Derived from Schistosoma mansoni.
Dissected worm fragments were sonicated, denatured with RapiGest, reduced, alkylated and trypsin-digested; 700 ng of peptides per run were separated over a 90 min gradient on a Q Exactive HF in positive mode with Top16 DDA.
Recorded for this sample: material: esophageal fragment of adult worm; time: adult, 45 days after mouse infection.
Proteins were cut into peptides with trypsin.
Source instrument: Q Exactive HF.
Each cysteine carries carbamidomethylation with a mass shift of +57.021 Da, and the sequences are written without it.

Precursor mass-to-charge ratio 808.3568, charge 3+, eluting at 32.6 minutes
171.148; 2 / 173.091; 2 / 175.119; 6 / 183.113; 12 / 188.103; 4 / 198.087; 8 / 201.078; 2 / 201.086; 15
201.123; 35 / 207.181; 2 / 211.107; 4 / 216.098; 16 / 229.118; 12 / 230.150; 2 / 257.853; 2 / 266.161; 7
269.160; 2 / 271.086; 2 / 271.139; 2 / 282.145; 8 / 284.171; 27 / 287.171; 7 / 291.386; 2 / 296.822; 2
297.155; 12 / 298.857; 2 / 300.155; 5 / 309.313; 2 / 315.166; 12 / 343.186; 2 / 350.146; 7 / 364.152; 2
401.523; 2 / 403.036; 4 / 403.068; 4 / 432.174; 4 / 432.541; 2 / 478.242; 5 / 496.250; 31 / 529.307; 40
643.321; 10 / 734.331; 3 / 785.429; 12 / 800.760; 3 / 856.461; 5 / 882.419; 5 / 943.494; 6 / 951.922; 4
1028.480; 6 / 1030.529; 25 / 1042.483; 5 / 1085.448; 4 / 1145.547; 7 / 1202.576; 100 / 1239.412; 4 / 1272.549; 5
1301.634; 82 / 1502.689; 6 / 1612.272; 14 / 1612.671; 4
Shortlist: {"EVAEYSQDTKDEEQQFPDHK": "90%"}
Monoisotopic mass: 2422.0561 Da
Error: -3.1 ppm
Explained intensity: 28%
Bond coverage: 7 of 19
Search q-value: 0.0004
Source protein: Putative lung seven transmembrane receptor (A0A3Q0KSQ0)
Location: 199-218
Taxon: Schistosoma mansoni
Neutral mass: 2422.049 Da
Order taken from the database: E1-V2, E4-K10, D11-E12, E13-Q15, P17-D18, H19-K20
Explained peaks: 284.171 -> y2; 496.250 -> y4; 643.321 -> y5; 1028.480 -> y8; 1272.549 -> y10; 229.118 -> b2; 300.155 -> b3; 266.161 -> y2-18; 478.242 -> y4-18; 882.419 -> y7-17; 211.107 -> b2-18; 282.145 -> b3-18; 201.123 -> a2; 350.146 -> internal-PDH; 364.152 -> internal-AEY; 432.174 -> internal-SQDT